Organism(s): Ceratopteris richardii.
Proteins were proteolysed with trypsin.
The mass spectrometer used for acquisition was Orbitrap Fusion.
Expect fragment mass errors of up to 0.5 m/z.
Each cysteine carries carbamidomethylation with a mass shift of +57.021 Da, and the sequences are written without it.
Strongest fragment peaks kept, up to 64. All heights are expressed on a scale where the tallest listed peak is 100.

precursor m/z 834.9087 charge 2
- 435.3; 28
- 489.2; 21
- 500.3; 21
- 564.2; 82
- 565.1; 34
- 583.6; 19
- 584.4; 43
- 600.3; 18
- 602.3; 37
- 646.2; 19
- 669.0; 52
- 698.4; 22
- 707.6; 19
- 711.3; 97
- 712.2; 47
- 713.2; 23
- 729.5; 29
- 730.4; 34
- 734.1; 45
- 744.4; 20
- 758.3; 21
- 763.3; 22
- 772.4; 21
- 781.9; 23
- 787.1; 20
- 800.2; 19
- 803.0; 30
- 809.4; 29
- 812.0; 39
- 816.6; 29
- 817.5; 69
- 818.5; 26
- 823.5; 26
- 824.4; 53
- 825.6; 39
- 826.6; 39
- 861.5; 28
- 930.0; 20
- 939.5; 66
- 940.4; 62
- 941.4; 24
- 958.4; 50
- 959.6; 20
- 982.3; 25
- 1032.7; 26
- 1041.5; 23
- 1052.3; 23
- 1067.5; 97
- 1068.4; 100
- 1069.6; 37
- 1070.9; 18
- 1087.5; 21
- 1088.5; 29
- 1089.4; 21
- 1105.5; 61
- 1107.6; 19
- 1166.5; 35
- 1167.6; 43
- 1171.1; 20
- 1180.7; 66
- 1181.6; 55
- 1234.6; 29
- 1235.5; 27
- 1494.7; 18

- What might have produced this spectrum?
  AMASQIQDLFELM(ox)R
Assignment confidence: confident
Other possibilities: none

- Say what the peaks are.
  435.3 y3
564.2 y4
711.3 y5
824.4 y6
939.5 y7
1067.5 y8
1180.7 y9
698.4 y11++
734.1 y12++
489.2 b5
602.3 b6
730.4 b7
958.4 b9
1105.5 b10
1234.6 b11
1494.7 b13
1087.5 b10-H2O
1088.5 b10-NH3
565.1 y4 M+1
712.2 y5 M+1
959.6 b9 M+1
1089.4 b10-NH3 M+1
1181.6 y9 M+1
1235.5 b11 M+1